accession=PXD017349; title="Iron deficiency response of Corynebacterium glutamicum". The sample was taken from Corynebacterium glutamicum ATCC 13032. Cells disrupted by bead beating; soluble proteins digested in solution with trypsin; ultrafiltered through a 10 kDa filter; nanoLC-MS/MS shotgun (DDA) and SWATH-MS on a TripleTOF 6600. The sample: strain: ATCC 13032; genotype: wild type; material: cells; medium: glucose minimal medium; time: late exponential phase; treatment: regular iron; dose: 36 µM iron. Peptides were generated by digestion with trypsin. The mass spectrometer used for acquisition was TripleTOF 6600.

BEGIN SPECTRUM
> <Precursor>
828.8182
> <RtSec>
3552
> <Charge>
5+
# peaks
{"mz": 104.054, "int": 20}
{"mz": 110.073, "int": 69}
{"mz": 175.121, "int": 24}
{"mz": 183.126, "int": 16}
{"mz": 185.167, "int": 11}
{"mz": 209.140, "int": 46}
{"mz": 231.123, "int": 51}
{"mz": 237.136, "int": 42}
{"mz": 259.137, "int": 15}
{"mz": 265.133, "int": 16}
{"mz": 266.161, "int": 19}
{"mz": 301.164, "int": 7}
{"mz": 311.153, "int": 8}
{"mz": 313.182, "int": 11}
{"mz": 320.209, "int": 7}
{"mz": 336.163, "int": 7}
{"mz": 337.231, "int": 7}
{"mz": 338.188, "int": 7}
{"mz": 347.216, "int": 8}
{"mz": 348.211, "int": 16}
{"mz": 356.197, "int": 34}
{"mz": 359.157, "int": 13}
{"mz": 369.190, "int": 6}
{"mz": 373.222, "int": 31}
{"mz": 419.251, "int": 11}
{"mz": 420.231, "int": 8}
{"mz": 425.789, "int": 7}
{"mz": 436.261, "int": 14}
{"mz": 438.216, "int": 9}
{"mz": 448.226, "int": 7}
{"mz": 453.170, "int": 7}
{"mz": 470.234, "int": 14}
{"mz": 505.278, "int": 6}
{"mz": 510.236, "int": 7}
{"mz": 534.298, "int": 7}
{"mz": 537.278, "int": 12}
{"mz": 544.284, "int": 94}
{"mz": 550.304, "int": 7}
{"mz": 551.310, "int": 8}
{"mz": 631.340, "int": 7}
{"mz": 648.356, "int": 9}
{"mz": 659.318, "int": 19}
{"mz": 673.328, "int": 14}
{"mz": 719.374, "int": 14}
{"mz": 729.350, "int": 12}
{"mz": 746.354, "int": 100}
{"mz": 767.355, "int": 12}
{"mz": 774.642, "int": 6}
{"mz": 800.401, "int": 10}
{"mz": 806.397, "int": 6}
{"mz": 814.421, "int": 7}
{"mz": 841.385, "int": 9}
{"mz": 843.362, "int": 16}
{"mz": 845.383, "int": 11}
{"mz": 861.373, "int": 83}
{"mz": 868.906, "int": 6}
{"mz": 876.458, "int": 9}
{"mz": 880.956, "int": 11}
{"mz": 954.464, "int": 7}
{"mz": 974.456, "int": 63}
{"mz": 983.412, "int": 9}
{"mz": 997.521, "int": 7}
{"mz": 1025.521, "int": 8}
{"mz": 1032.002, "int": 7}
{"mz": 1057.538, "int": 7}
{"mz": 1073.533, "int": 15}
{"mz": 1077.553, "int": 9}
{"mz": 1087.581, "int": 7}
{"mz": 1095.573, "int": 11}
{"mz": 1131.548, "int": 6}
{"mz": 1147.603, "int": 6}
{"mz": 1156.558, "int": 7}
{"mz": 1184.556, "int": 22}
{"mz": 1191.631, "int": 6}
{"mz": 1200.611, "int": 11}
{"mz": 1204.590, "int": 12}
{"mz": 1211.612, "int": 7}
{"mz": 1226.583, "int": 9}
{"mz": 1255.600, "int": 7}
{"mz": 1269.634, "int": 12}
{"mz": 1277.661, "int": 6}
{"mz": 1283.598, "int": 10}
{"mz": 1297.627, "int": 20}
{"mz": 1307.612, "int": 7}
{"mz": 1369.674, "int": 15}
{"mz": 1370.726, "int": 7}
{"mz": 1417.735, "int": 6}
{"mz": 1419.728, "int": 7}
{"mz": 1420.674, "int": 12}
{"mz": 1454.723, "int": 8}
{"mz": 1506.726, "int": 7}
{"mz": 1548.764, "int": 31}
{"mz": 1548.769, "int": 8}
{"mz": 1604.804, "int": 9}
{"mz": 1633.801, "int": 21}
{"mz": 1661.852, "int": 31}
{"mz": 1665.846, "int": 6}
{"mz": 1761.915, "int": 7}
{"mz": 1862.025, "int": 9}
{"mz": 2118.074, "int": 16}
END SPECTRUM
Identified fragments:
| m/z | ion |
|---|---|
| 175.121 | y1 |
| 373.222 | y3 |
| 544.284 | y5 |
| 659.318 | y6 |
| 746.354 | y7 |
| 861.373 | y8 |
| 974.456 | y9 |
| 1073.533 | y10 |
| 266.161 | b2 |
| 436.261 | b4 |
| 550.304 | b5 |
| 1147.603 | b11 |
| 1548.764 | b16 |
| 1661.852 | b17 |
| 880.956 | b18++ |
| 1200.611 | b24++ |
| 259.137 | y2-NH3 |
| 356.197 | y3-NH3 |
| 470.234 | y4-NH3 |
| 843.362 | y8-H2O |
| 1131.548 | y21-NH3++ |
| 347.216 | b3-H2O |
| 537.278 | b10-NH3++ |
| 1191.631 | b24-H2O++ |
| 337.231 | a3 |
| 209.140 | int. HV-CO |
| 237.136 | int. HV |
| 359.157 | int. TQE |
| 104.054 | M immonium |
| 110.073 | H immonium |
Best hit: KHVANSAPERGAESGGIVTQEAPIHVSNVMVIDSDGNPTR, fairly high, 90%
PTMs: none
Molecular formula: C173H283N55O61S
Calculated monoisotopic mass: 4139.0454 Da
Precursor mass error: +2.2 ppm
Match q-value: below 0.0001
Taxon: Corynebacterium glutamicum
Precursor neutral mass: 4139.055 Da
Order not shown by the fragments: K1-H2, V3-A4, S6-G11, A12-G16, T19-I24, H25-M30, G36-N37, P38-T39